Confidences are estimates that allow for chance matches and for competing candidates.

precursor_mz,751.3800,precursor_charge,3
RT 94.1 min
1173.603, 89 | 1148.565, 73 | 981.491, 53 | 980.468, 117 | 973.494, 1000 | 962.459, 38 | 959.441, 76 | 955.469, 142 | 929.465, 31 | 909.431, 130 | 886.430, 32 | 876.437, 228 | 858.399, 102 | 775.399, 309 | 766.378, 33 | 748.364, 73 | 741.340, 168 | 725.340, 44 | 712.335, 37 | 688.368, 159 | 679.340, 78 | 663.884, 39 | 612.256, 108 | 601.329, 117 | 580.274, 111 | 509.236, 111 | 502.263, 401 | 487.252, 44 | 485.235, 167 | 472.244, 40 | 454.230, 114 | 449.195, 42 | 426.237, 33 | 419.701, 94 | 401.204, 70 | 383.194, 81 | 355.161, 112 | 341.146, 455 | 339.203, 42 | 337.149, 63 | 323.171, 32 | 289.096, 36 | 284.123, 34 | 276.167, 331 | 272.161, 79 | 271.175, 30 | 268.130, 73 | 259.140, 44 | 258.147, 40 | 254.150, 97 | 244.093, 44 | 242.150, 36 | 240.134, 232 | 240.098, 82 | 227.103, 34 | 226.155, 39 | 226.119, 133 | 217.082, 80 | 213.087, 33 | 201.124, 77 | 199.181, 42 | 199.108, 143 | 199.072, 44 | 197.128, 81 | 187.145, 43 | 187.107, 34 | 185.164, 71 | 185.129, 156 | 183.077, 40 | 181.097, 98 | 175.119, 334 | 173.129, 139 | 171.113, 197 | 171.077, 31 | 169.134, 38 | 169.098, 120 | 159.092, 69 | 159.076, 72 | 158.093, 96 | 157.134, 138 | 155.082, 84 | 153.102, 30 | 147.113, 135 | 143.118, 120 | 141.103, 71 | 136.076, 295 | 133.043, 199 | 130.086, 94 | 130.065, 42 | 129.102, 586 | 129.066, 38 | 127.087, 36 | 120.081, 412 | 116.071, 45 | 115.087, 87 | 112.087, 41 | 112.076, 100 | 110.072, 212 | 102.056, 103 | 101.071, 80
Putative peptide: LASEPQDPAAVSLPTSSVPETR
Chance of being right: 99%
Close rivals: none in contention
Elemental formula: C96H158N26O36
Mass error: -6.7 ppm
Matched intensity: 52%
Annotated peaks: 101.071 = imm. Q; 102.056 = imm. E; 112.087 = imm. R-NH3; 157.134 = a2; 158.093 = y1-NH3; 175.119 = y1; 185.129 = b2; 240.134 = internal-PAA; 242.150 = internal-AAV; 254.150 = b3-H2O; 258.147 = internal-AVS; 259.140 = y2-NH3; 272.161 = b3; 276.167 = y2; 284.123 = internal-DPA; 337.149 = internal-EPQ-H2O; 339.203 = internal-PAAV; 341.146 = internal-PQD; 355.161 = internal-EPQ; 383.194 = b4-H2O; 401.204 = b4; 426.237 = internal-PAAVS; 472.244 = internal-PTSSV; 485.235 = y4-NH3; 487.252 = y9++; 502.263 = y4; 509.236 = internal-PQDPA; 580.274 = internal-PQDPAA; 601.329 = y5; 688.368 = y6; 741.340 = b7; 775.399 = y7; 876.437 = y8; 909.431 = b9; 962.459 = b10-H2O; 973.494 = y9; 980.468 = b10; 1148.565 = b12-H2O; 1173.603 = y11

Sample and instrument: The material is from Homo sapiens. Sample details: material: peripheral blood mononuclear cells; treatment: inflammatory stimulation; extract: nuclear proteins; method: Q Exactive LC-MS/MS. The proteins underwent trypsin digestion. The technique used to fragment the peptides was HCD.